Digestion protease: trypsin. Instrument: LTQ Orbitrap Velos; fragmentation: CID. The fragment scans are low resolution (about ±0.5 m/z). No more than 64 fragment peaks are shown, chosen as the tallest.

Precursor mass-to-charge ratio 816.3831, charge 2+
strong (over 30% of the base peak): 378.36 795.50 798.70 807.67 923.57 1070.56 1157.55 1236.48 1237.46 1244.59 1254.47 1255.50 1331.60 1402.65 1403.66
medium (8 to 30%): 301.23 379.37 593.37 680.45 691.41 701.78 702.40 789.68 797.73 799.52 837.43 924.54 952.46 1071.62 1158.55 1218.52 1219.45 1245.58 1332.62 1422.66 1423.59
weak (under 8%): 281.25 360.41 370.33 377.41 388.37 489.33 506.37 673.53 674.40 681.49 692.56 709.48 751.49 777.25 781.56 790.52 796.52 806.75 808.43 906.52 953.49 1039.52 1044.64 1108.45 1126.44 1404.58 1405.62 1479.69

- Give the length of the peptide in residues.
  16 amino acid residues.

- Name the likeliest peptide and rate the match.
  TQASSSFQDSSQPAGK[+6.0201] (confidence 99%)

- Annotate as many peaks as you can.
  281.25: y3 | 301.23: b3 | 370.33: b4-H2O | 378.36: y4 | 379.37: y4+i | 388.37: b4 | 489.33: y5-NH3 | 506.37: y5 | 593.37: y6 | 680.45: y7 | 691.41: b7-H2O | 701.78: y14^2 | 709.48: b7 | 795.50: y8 | 796.52: y8+i | 807.67: precursor-H2O^2 | 837.43: b8 | 906.52: y9-NH3 | 923.57: y9 | 924.54: y9+i | 952.46: b9 | 953.49: b9+i | 1039.52: b10 | 1070.56: y10 | 1071.62: y10+i | 1108.45: b11-H2O | 1126.44: b11 | 1157.55: y11 | 1158.55: y11+i | 1236.48: b12-H2O | 1237.46: b12-H2O+i | 1244.59: y12 | 1245.58: y12+i | 1254.47: b12 | 1255.50: b12+i | 1331.60: y13 | 1332.62: y13+i | 1402.65: y14 | 1403.66: y14+i | 1405.62: b14-NH3 | 1422.66: b14 | 1423.59: b14+i | 1479.69: b15